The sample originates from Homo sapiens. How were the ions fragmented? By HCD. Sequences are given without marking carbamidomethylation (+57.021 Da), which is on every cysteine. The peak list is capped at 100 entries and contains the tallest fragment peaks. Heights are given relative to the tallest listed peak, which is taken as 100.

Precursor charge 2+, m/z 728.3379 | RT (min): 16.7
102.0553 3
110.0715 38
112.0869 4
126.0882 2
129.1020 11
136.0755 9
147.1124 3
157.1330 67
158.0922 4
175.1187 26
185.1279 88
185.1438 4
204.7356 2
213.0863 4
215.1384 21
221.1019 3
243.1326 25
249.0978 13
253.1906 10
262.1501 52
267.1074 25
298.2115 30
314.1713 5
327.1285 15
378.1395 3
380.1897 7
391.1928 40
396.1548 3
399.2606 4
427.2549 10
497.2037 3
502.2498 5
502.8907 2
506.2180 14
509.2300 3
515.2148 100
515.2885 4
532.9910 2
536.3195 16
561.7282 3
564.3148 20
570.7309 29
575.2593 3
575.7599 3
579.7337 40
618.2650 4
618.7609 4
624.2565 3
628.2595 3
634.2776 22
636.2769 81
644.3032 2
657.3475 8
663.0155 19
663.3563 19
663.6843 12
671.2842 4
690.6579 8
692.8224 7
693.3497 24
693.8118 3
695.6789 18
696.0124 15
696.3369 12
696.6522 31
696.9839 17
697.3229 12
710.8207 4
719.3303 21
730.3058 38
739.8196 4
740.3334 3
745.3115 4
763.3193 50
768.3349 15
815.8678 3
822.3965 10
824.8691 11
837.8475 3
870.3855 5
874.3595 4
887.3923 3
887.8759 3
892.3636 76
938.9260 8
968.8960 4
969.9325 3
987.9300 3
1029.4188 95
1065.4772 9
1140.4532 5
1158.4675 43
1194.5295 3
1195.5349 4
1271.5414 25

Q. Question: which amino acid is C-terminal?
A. Arginine [R].

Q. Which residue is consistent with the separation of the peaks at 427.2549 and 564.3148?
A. The observed gap, 137.0599, agrees with the residue mass of histidine (H), 137.0589.

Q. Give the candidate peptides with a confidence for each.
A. AILEHEEQDESR
Confidence: secure
Close rivals: none

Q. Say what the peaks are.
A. E immonium = 102.0553 | H immonium = 110.0715 | R-NH3 immonium = 112.0869 | a2 = 157.1330 | y1-NH3 = 158.0922 | y1 = 175.1187 | b2 = 185.1279 | internal-LE-CO = 215.1384 | internal-LE = 243.1326 | internal-EH-H2O = 249.0978 | y2 = 262.1501 | internal-EH = 267.1074 | b3 = 298.2115 | internal-LEH = 380.1897 | y3 = 391.1928 | a4 = 399.2606 | b4 = 427.2549 | y4 = 506.2180 | internal-LEHE = 509.2300 | y8^2 = 515.2148 | a5 = 536.3195 | b5 = 564.3148 | y9-H2O^2 = 570.7309 | y9^2 = 579.7337 | y5 = 634.2776 | y10^2 = 636.2769 | y11^2 = 692.8224 | b6 = 693.3497 | p-H2O^2 = 719.3303 | y6-H2O = 745.3115 | y6 = 763.3193 | b7 = 822.3965 | y7-H2O = 874.3595 | y7 = 892.3636 | y8 = 1029.4188 | b9 = 1065.4772 | y9-H2O = 1140.4532 | y9 = 1158.4675 | b10 = 1194.5295 | b10+i = 1195.5349 | y10 = 1271.5414